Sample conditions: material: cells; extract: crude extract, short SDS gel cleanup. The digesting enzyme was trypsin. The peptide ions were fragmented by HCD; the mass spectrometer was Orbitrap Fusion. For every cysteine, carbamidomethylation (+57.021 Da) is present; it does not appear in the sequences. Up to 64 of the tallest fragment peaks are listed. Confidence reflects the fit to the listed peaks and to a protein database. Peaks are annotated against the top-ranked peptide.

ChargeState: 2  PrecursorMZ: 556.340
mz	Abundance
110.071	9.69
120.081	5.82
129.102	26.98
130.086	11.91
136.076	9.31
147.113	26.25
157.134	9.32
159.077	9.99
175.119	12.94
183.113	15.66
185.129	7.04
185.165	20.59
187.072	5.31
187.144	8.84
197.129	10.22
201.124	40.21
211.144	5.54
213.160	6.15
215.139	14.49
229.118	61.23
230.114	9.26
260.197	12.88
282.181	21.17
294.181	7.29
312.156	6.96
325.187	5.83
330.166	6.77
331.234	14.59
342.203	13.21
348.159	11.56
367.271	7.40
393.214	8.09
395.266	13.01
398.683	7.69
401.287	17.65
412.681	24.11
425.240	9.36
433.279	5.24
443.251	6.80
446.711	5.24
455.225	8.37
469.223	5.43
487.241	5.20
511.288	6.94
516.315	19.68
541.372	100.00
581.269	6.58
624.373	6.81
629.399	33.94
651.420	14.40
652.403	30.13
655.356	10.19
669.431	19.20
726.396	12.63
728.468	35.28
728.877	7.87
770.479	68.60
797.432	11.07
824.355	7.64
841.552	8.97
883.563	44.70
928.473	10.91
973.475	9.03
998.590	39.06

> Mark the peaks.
{"y1+ +K": 147.113, "y2+ +I": 260.197, "y3+ +A": 331.234, "y5+ +PL": 541.372, "y6+ +Q": 669.431, "y7+ +T": 770.479, "y8+ +L": 883.563, "y9+ +D": 998.590, "b2+ +LD": 229.118, "b3+ +L": 342.203, "b4+ +T": 443.251, "y1-H2O+": 129.102, "y1-NH3+": 130.086, "y6-NH3+": 652.403, "y8-H2O++": 433.279, "b4-H2O+": 425.240, "a2+": 201.124, "internal LA-CO": 157.134, "internal LA": 185.129, "internal LT-CO": 187.144, "internal LT-H2O": 197.129, "internal PL": 211.144, "internal LT": 215.139, "internal TQ": 230.114, "internal PLA": 282.181, "internal DLT-H2O": 312.156, "internal DLT": 330.166, "internal PLAI": 395.266}

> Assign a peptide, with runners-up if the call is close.
  LDLTQPLAIK (0.99)
Another precursor seems to contribute: DAKEHNEIVLDILR, 3+, precursor 555.64. Ions: y1+ 175.119, b2+ 187.072, y3+ 401.287, y4+ 516.315, b5+ 581.269, y5+ 629.399, y6+ 728.468, b7+ 824.355, y7+ 841.552